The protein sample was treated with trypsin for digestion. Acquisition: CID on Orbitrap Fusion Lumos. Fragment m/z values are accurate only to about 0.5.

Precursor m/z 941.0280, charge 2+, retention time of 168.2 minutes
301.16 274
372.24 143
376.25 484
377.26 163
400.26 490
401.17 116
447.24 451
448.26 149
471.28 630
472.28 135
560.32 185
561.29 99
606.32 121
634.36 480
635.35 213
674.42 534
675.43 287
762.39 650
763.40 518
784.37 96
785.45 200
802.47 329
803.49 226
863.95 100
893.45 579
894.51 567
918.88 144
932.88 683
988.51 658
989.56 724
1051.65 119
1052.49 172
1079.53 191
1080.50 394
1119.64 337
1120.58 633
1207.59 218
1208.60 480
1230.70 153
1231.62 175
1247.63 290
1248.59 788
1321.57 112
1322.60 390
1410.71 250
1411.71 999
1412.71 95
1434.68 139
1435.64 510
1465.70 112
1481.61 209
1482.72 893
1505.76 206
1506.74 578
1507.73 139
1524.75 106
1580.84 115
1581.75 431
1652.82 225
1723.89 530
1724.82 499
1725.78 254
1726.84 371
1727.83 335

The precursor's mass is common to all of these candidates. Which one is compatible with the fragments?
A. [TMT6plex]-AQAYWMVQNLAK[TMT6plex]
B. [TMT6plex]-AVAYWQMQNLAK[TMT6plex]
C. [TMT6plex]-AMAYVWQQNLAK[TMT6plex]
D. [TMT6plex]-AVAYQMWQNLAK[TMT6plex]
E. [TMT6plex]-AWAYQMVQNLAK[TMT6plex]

Choose D, [TMT6plex]-AVAYQMWQNLAK[TMT6plex]. How many b and y ions does each candidate match? 12 for A, 18 for B, 12 for C, 22 for D and 12 for E.

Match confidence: very high
Peak assignments: b(1) 301.16; a(2) 372.24; y(1) 376.25; y(1) 13C 377.26; b(2) 400.26; b(2) 13C 401.17; y(2) 447.24; y(2) 13C 448.26; b(3) 471.28; b(3) 13C 472.28; y(3) or y(7)^2 560.32; a(4) 606.32; b(4) 634.36; b(4) 13C 635.35; y(4) 674.42; y(4) 13C 675.43; b(5) 762.39; y(5)-H2O 784.37; y(5)-NH3 785.45; y(5) 802.47; b(6) 893.45; y(6) 988.51; b(7) 1079.53; y(7) 1119.64; b(8) 1207.59; y(8)-NH3 1230.70; y(8) 1247.63; b(9) 1321.57; y(9) 1410.71; b(10) 1434.68; y(10) 1481.61; b(11) 1505.76; y(11) 1580.84